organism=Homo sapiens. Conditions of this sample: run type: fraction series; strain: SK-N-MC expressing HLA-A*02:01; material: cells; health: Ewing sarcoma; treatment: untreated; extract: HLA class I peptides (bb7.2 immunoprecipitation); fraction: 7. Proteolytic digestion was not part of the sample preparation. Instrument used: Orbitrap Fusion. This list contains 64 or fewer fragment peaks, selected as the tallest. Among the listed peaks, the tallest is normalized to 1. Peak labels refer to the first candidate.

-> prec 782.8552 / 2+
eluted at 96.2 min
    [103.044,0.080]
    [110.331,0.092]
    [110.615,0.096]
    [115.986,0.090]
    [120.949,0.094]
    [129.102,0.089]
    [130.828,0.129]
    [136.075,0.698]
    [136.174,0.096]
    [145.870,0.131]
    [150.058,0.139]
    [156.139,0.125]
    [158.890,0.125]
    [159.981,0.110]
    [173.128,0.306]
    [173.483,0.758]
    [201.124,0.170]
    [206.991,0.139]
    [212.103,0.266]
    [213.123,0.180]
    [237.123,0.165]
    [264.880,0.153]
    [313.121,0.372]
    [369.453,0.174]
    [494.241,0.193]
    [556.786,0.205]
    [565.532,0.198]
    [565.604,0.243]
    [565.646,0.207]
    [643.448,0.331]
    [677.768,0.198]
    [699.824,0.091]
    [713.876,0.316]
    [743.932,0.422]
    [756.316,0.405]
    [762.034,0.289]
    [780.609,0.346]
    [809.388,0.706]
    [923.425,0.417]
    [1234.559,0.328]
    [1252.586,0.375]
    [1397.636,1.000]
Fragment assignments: [(150.058, "y1 +M"), (313.121, "y2 +Y"), (809.388, "y7"), (923.425, "y8 +N"), (201.124, "b2 +SL"), (756.316, "b6"), (1252.586, "b11"), (1397.636, "b12-H2O"), (173.128, "a2"), (212.103, "int(NP)"), (136.075, "immonium Y")]
Best match: SLYDYNPNLATYM
Est. probability: 0.90
Calculated mass: 1563.6915 Da; Order not shown by the fragments: S1-L2, Y3-Y5, P7-T11